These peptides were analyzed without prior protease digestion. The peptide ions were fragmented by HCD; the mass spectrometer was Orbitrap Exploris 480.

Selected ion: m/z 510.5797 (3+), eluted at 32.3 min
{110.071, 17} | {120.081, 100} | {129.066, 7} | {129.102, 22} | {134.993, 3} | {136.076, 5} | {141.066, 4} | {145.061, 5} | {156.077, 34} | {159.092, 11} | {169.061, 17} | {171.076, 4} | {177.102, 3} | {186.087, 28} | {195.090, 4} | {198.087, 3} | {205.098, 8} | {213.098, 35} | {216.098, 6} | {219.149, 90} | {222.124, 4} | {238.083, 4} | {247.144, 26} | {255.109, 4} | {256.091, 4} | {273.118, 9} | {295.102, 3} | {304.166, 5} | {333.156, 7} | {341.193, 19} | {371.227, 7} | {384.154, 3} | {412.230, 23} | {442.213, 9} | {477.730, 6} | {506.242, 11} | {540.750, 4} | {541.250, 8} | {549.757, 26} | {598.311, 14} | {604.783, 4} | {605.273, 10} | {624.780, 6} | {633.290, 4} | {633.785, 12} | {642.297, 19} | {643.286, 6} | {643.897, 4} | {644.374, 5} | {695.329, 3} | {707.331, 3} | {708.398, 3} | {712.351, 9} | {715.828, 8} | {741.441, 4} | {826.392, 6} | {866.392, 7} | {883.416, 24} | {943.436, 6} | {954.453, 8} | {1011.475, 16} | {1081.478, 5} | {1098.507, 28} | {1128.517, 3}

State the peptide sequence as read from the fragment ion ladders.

Neutral precursor mass: 1528.717 Da, from m/z 510.5797 at charge 3+.

The y ladder begins at 19.018 (water plus a proton) and is read from the C-terminus:
y1 156.077: +137.059 = H
y2 213.098: +57.021 = G
y3 341.193: +128.095 = K
y4 412.230: +71.037 = A
y5 598.311: +186.081 = W
y6 712.351: +114.040 = N
y7 826.392: +114.041 = N
y8 883.416: +57.024 = G
y9 954.453: +71.037 = A
y10 1011.475: +57.022 = G
y11 1098.507: +87.032 = S
Going from the last y ion to the whole peptide (MH+): 431.22 = a gap of unknown composition

b fragments, read from the N-terminus, starting with one proton (1.007):
b2 247.144: +246.137 = a gap that fits F + V (order open)
b3 304.166: +57.022 = G

Between the cleavages of b 304.166 and y 1098.507, by the precursor mass: 128.06 = Q

What the steps support is {246.137}GQSGAGNNWAKGH; they leave the rest open.

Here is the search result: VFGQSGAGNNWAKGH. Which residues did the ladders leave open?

- VF: calculated 246.137, observed 246.137
The whole peptide comes to 1528.717 Da, against 1528.717 measured.

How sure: 99%
Assignments: 120.081 (Imm-F), 219.149 (a(2)), 213.098 (y(2)), 156.077 (y(1)), 186.087 (internal GQ), 1098.507 (y(11)), 247.144 (b(2)), 549.757 (y(11)++), 883.416 (y(8)), 412.230 (y(4)), 341.193 (y(3)), 642.297 (y(13)++), 110.071 (Imm-H), 1011.475 (y(10)), 598.311 (y(5)), 633.785 (y(13)-NH3++), 506.242 (y(10)++), 159.092 (Imm-W), 605.273 (y(12)-NH3++), 712.351 (y(6)), 442.213 (y(8)++), 273.118 (internal GQS), 954.453 (y(9)), 205.098 (internal FG), 541.250 (y(11)-NH3++), 715.828 (y(14)++), 129.066 (internal GA), 866.392 (y(8)-NH3), 333.156 (internal FGQ), 477.730 (y(9)++), 216.098 (internal QS), 826.392 (y(7)), 304.166 (b(3)), 1081.478 (y(11)-NH3), 145.061 (internal SG), 633.290 (y(13)-H2O++), 540.750 (y(11)-H2O++), 604.783 (y(12)-H2O++), 195.090 (y(2)-H2O), 255.109 (internal GQS-H2O), 177.102 (internal FG-CO), 198.087 (internal QS-H2O), 695.329 (y(6)-NH3)